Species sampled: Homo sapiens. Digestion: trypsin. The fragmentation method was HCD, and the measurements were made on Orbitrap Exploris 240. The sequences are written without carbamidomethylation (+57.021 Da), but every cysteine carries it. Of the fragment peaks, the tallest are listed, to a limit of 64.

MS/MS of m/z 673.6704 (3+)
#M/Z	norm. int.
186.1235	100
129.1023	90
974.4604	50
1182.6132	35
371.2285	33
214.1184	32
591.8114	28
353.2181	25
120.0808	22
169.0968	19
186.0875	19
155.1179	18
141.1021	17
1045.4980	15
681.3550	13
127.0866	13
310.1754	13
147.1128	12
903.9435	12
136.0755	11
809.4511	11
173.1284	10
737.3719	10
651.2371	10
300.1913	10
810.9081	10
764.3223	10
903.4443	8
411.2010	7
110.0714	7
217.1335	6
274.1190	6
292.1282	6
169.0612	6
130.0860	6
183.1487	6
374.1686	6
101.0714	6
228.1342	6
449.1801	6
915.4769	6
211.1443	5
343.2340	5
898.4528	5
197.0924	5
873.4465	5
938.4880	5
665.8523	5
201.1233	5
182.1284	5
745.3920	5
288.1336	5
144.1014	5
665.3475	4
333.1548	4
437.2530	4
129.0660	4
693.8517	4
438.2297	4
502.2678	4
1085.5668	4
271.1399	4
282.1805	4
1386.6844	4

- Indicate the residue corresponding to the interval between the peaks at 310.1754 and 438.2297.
  Gap 128.0543: glutamine (Q), residue mass 128.0586.

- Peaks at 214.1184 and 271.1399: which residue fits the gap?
  The gap comes to 57.0215. The residue that fits is glycine (G), residue mass 57.0215.

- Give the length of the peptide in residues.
  18 amino acid residues.

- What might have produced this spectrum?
  NVGQFSGFPFEKGSVQYK
Estimated confidence: 0.99

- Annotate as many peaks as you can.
  immonium Q at 101.07 | immonium F at 120.08 | y1-H2O at 129.10 | y1-NH3 at 130.09 | immonium Y at 136.08 | y1 at 147.11 | GQ internal at 186.09 | a2 at 186.12 | b2-NH3 at 197.09 | b2 at 214.12 | VQ internal at 228.13 | b3 at 271.14 | QY internal at 292.13 | y2 at 310.18 | GQF internal at 333.15 | PFE internal at 374.17 | y3 at 438.23 | PFEK internal at 502.27 | y10^2+ at 591.81 | y11^2+ at 665.35 | y11^2+ isotope at 665.85 | y6 at 681.36 | y12^2+ at 693.85 | y13^2+ at 737.37 | y7 at 809.45 | y14^2+ at 810.91 | y16^2+ at 903.44 | y16^2+ isotope at 903.94 | y8 at 938.49 | y9 at 1085.57 | y10 at 1182.61

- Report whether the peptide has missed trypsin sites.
  Number missed: 1, directly after K12.